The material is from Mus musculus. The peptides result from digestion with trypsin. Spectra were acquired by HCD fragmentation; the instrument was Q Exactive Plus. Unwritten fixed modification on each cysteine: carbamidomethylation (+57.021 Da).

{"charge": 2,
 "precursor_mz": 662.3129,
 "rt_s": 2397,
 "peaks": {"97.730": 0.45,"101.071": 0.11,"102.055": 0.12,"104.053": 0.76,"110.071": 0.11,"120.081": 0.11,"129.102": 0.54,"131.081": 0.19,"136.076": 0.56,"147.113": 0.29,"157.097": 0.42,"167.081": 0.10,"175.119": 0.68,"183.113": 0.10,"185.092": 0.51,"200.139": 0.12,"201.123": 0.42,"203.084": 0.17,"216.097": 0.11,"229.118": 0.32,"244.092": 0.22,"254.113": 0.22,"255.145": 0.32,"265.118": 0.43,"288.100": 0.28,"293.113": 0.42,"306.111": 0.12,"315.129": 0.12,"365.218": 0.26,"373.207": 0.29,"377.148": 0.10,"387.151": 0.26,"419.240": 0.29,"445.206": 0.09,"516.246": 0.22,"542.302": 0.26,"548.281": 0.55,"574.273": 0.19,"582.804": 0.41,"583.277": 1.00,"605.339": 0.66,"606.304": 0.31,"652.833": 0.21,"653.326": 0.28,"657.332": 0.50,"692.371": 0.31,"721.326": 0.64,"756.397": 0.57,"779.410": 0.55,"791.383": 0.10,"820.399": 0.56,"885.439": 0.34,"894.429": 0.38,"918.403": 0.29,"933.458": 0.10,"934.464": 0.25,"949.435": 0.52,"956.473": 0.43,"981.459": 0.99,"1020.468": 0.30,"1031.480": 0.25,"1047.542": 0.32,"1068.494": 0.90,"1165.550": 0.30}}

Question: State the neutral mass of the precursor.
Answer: 1322.611 Da = 2 × (m/z − 1.00728).

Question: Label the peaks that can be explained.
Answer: {"175.119": "y_1 +R", "605.339": "y_5", "692.371": "y_6 +S", "779.410": "y_7 +S", "894.429": "y_8 +D", "981.459": "y_9 +S", "1068.494": "y_10 +S", "1165.550": "y_11 +P", "583.277": "y_11(2+)", "574.273": "y_11-H2O(2+)", "131.081": "a_2", "387.151": "int(PSSD)", "120.081": "immonium F"}

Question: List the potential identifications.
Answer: SAPSSDSSPSFVR
How sure: 99%

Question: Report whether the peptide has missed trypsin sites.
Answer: No.

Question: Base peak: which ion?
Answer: Ion y_11(2+) is the peak at m/z 583.277: the last 11 residues (PSSDSSPSFVR), charge 2+.

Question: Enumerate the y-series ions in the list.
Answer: y1, y5, y6, y7, y8, y9, y10 and y11.

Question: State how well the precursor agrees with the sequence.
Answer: We calculate m/z 662.3124, so the error is +0.7 ppm.